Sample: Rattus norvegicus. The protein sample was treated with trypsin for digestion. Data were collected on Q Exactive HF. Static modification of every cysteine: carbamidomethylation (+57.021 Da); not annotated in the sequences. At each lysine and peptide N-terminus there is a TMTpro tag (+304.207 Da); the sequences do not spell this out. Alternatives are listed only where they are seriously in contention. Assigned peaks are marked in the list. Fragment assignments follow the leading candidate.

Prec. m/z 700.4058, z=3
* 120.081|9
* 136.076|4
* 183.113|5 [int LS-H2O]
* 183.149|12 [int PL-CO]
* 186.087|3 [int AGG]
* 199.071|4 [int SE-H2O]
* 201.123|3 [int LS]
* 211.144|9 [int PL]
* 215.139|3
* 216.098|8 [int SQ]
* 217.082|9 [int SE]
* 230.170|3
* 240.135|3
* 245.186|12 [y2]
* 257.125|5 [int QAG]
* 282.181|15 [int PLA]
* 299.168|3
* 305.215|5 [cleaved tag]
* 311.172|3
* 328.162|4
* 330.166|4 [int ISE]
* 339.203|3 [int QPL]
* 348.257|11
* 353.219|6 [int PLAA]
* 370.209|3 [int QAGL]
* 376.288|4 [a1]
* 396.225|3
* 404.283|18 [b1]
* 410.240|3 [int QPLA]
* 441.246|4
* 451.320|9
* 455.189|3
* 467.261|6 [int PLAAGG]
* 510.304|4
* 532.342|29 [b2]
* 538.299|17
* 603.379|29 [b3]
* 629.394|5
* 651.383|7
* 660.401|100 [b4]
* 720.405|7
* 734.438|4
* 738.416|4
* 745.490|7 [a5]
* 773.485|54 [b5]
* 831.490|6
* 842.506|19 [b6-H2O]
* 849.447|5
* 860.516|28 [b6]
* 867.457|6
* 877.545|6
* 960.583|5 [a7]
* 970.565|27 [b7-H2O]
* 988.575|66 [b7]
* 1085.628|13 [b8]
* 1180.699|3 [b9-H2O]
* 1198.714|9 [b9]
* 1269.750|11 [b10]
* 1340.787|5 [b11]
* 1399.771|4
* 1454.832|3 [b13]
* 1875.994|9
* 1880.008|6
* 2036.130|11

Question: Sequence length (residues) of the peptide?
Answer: 19 amino acid residues.

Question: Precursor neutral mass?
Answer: The neutral mass is 2098.196 Da, from (m/z − 1.00728) × 3.

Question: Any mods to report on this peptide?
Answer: No, none.

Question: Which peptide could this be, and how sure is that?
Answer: VQAGLSQPLAAGGAISELL
How sure: almost certain
Next best: none close

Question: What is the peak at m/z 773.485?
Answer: Ion b5 is the peak at m/z 773.485: the first 5 residues (VQAGL), charge 1+.

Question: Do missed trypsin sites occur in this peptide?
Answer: The peptide contains none.

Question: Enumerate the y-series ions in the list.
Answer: y2.